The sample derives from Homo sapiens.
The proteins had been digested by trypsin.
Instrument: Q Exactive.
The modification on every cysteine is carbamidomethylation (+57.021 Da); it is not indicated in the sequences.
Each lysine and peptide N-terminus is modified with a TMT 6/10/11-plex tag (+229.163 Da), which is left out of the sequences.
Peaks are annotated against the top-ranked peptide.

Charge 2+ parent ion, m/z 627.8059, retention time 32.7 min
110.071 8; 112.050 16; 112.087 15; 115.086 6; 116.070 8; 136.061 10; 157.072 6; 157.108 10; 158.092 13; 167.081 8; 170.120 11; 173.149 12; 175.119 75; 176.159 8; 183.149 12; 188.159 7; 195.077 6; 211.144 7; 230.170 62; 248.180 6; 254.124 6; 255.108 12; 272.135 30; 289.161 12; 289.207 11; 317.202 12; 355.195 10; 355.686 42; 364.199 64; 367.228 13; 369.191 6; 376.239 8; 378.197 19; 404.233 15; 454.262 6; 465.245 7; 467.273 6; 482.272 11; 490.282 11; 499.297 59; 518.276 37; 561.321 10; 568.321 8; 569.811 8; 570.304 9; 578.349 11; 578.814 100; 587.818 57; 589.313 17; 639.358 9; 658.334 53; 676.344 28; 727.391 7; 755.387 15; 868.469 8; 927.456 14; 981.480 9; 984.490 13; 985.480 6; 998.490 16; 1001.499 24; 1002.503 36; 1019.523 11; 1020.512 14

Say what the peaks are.
175.119	y1
289.161	y2
499.297	y4
317.202	b1
404.233	b2
518.276	b3
589.313	b4
157.108	y1-18
158.092	y1-17
272.135	y2-17
482.272	y4-17
568.321	y5-98
639.358	y6-98
658.334	b5-98
755.387	b6-98
868.469	b7-98
289.207	a1
376.239	a2
490.282	a3
561.321	a4
578.814	parent-98^2
183.149	int. PI-28
211.144	int. PI
112.087	immonium R-17
230.170	whole tag

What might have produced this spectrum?
SSNAS[Phospho]PINR
Conf.: 99%

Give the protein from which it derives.
SAFB-like transcription modulator (SLTM, Q9NWH9), residues 998 to 1006.

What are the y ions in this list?
y1, y2 and y4.